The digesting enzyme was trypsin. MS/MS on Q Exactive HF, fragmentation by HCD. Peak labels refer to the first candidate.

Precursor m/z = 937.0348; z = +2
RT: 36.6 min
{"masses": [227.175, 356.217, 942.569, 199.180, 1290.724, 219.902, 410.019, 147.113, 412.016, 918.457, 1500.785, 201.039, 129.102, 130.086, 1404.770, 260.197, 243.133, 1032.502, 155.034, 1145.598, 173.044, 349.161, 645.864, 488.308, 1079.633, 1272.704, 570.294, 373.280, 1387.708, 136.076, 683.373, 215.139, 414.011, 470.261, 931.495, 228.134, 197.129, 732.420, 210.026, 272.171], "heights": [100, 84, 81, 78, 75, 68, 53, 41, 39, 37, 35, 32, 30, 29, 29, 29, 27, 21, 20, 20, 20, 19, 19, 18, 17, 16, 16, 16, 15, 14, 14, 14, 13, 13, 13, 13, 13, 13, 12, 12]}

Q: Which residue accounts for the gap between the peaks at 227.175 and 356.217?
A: The gap amounts to 129.042; the matching residue is glutamate (E) at residue mass 129.043.

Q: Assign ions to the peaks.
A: 129.102 y1-H2O | 130.086 y1-NH3 | 147.113 y1 | 199.180 a2 | 215.139 int LE-CO | 227.175 b2 | 228.134 int IN | 243.133 int LE | 260.197 y2 | 349.161 int PNH | 356.217 b3 | 373.280 y3 | 470.261 int LEIN | 488.308 y4 | 570.294 int PIMID | 645.864 y11²⁺ | 931.495 b8 | 942.569 y8 | 1079.633 y9 | 1272.704 y11-H2O | 1290.724 y11 | 1404.770 y12 | 1500.785 b13

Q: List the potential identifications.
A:
1) ILEINPNHPIMIDLLK (confident)

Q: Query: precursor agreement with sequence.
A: The calculated m/z comes out at 937.0344, for an error of +0.4 ppm.

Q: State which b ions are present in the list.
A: b2, b3, b8 and b13.

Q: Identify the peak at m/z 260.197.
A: That peak, m/z 260.197, is y2: the last 2 residues (LK), charge 1+.